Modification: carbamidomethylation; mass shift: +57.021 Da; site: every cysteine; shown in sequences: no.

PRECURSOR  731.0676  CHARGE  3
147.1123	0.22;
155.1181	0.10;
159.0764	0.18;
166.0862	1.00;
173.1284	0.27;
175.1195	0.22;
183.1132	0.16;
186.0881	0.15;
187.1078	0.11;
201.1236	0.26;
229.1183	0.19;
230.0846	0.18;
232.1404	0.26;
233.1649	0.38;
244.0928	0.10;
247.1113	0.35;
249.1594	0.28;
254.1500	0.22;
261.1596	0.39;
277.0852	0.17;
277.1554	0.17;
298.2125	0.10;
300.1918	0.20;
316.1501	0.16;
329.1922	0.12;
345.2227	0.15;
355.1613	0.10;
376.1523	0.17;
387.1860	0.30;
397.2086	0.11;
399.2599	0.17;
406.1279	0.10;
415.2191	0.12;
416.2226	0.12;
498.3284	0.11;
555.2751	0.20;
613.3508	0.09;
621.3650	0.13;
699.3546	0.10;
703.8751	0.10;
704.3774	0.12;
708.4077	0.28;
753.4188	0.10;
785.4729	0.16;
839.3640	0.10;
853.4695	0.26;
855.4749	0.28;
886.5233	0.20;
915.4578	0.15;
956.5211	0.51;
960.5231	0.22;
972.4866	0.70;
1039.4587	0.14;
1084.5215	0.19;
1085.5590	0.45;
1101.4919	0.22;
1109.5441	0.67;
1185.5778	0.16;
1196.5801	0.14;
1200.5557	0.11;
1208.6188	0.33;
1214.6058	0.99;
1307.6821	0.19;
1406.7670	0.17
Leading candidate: ASIDVSLVVVVHGGGASNISPGR
Conf.: 0.99
PTMs: none | Elemental formula: C94H159N29O31 | Calculated monoisotopic mass: 2190.1757 Da | Share of listed intensity explained: 37% | Protein match: Isoaspartyl peptidase/L-asparaginase (Asrgl1, Q8VI04) | Protein positions: 20-42 | Precursor neutral mass: 2190.181 Da
Peaks accounted for:
175.1195,y(1)
232.1404,y(2)
329.1922,y(3)
416.2226,y(4)
915.4578,y(10)
972.4866,y(11)
1109.5441,y(12)
555.2751,y(12)²⁺
1208.6188,y(13)
1307.6821,y(14)
1406.7670,y(15)
703.8751,y(15)²⁺
753.4188,y(16)²⁺
853.4695,y(18)²⁺
960.5231,y(20)²⁺
159.0764,b(2)
387.1860,b(4)
254.1500,b(3)-H2O
186.0881,internal-GGA
298.2125,internal-VVV
300.1918,internal-VSL
316.1501,internal-SID
399.2599,internal-VSLV
415.2191,internal-SIDV
704.3774,y(15)²⁺ iso1
Probable second peptide in the scan: VM[+15.9949]EETFSYLLGR (2+, m/z 730.86): b(2) 247.1113, y(3) 345.2227, b(3) 376.1523, y(6) 708.4077, y(7) 855.4749, y(8) 956.5211, y(9) 1085.5590, y(10) 1214.6058

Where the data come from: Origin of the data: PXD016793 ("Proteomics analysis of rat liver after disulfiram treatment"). The biological source of the sample is Rattus norvegicus. Experimental condition: strain: Sprague-Dawley; material: liver; treatment: none (standard diet alone); dose: 0 mg/kg body weight; medium: standard diet; time: 12 weeks. The protein sample was treated with trypsin for digestion. Recorded with HCD fragmentation (instrument: Q Exactive).